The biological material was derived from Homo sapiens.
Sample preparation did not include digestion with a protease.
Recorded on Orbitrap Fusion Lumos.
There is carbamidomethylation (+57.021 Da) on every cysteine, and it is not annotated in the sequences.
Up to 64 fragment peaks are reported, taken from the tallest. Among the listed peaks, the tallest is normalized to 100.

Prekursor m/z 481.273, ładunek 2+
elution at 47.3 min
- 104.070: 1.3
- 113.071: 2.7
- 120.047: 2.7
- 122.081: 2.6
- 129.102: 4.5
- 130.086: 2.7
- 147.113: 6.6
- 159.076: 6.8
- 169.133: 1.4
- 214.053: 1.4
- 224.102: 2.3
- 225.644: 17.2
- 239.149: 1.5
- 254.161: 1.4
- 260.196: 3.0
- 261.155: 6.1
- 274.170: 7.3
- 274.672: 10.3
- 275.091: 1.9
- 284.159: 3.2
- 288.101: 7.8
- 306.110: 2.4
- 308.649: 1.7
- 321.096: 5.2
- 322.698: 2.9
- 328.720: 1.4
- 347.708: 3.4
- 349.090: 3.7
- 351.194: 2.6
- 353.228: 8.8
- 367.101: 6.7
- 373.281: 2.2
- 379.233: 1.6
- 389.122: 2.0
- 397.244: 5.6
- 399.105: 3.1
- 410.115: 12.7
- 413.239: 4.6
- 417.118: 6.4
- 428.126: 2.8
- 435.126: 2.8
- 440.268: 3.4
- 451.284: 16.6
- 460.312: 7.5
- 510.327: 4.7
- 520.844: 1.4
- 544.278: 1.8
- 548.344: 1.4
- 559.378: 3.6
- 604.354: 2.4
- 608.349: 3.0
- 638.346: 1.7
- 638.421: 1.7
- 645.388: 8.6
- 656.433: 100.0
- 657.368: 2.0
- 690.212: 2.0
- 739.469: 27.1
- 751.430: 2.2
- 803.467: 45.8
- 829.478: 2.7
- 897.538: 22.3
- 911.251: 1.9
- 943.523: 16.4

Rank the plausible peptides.
GTM[Oxidation]PVSLLK - 0.99

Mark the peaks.
y1 = 147.113, y2 = 260.196, y3 = 373.281, y4 = 460.312, y5 = 559.378, y6 = 656.433, y6(2+) = 328.720, y7 = 803.467, b2 = 159.076, b3 = 306.110, y1-H2O = 129.102, y1-NH3 = 130.086, y6-H2O = 638.421, y7-CH4SO = 739.469, b3-H2O = 288.101, b7-CH4SO = 638.346, b8-CH4SO = 751.430, PVS internal = 284.159, PVSL internal = 397.244, PVSLL internal = 510.327

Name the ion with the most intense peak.
The peak at m/z 656.433 is assigned to y6, which represents the last 6 residues (PVSLLK), charge 1+.